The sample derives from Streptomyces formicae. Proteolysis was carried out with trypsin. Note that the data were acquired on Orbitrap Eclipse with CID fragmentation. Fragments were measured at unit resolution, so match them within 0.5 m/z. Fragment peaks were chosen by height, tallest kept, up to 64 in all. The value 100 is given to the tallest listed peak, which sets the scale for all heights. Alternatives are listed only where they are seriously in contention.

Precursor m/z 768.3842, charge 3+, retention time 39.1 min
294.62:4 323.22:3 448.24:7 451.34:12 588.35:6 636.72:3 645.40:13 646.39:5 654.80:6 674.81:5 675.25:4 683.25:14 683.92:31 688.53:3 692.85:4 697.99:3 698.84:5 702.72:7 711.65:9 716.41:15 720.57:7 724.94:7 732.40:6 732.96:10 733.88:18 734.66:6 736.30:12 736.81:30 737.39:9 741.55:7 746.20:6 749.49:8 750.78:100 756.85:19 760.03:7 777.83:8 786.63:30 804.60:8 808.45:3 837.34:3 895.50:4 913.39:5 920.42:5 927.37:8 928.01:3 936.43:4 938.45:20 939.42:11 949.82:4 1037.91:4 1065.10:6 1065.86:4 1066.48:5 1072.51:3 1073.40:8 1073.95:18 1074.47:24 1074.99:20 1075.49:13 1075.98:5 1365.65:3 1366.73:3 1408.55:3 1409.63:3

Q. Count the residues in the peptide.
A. 16 residues in total.

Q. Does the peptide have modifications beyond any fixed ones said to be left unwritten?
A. Yes, the peptide is modified: a TMTpro tag on the N-terminus and a TMTpro tag on K16.

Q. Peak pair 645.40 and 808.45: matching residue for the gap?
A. gap=163.05; residue=tyrosine (Y); residue mass=163.06

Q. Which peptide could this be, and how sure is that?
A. [TMTpro]-TTQDSTPSGNDSYGHK[TMTpro]
Confidence: 0.99
Other candidates: none

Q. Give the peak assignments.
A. 323.22 (y3++), 448.24 (y5++), 451.34 (y1), 588.35 (y2), 645.40 (y3), 646.39 (y3 iso1), 683.25 (y10++), 732.40 (b4-H2O), 733.88 (y11++), 777.83 (y12++), 808.45 (y4), 837.34 (b5), 895.50 (y5), 920.42 (b6-H2O), 927.37 (b15++), 938.45 (b6), 939.42 (b6 iso1), 1365.65 (y10), 1366.73 (y10 iso1), 1408.55 (b11), 1409.63 (b11 iso1)